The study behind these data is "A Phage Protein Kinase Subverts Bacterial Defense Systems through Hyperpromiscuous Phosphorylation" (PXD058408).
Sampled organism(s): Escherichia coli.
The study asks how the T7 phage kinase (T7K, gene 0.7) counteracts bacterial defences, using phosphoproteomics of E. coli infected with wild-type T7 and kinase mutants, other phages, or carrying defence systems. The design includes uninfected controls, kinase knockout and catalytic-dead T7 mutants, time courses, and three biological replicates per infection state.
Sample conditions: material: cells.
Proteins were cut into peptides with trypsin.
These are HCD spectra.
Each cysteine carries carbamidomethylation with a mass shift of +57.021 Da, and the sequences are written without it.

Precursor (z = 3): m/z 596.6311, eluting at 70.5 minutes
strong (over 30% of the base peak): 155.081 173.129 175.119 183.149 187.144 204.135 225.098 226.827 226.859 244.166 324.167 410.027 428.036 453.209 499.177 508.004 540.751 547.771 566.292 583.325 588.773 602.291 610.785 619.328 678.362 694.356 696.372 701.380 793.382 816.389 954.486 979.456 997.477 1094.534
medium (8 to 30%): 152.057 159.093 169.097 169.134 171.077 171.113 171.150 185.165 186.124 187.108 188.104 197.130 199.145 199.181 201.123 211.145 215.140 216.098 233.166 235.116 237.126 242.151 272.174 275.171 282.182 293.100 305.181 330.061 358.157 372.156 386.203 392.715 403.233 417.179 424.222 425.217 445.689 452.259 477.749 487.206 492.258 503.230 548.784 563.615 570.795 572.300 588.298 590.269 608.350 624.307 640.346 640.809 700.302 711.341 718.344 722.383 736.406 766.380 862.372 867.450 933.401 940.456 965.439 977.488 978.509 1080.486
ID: SHVELQPGFDFQQAGK
Estimated confidence: high
Modifications: none
Elemental formula: C80H118N22O25
Calculated monoisotopic mass: 1786.8638 Da
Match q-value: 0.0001
Source protein: Arabinose 5-phosphate isomerase KdsD (kdsD, Q8X9J0)
Ions assigned: 186.124 y2-H2O, 187.108 y2-NH3, 204.135 y2, 225.098 b2, 275.171 y3, 324.167 b3, 386.203 y4-NH3, 403.233 y4, 417.179 int. PGFD, 425.217 a4, 453.209 b4, 547.771 y10++, 566.292 b5, 678.362 y6, 694.356 b6, 793.382 y7, 940.456 y8, 977.488 b9-H2O, 979.456 y9-H2O, 997.477 y9, 1094.534 y10